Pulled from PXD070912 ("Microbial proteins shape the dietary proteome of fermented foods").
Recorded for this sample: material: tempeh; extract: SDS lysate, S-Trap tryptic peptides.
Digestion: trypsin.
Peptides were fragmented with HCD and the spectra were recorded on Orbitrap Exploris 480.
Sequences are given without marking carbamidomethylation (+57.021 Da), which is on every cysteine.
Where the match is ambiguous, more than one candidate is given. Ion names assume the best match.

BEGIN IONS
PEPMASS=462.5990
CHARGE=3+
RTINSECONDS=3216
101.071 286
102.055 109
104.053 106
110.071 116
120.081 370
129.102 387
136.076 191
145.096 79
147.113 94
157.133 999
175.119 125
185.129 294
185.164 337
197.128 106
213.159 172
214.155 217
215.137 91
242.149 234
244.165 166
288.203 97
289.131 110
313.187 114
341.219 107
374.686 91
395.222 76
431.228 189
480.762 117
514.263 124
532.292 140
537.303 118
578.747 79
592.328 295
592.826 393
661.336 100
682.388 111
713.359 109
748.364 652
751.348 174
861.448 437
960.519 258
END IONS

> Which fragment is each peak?
147.113	y1 +K
244.165	y2 +P
532.292	y4 +CK
661.336	y5 +E
748.364	y6 +S
374.686	y6^2+
861.448	y7 +I
431.228	y7^2+
960.519	y8 +V
480.762	y8^2+
537.303	y9^2+ +L
185.129	b2 +AL
313.187	b3 +Q
129.102	y1-H2O
592.328	y10-H2O^2+
592.826	y10-NH3^2+
157.133	a2
185.164	internal LV-CO
213.159	internal LV
214.155	internal LQ-CO
242.149	internal LQ
289.131	internal CK
341.219	internal QLV
101.071	immonium Q
102.055	immonium E

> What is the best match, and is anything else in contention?
ALQLVISECKPK
How sure: confident, 99%

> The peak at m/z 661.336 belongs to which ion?
The peak at m/z 661.336 is assigned to y5, which represents the last 5 residues (ECKPK), charge 1+.

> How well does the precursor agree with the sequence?
Computed m/z 462.5989, giving +0.3 ppm error.

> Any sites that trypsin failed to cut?
No missed sites.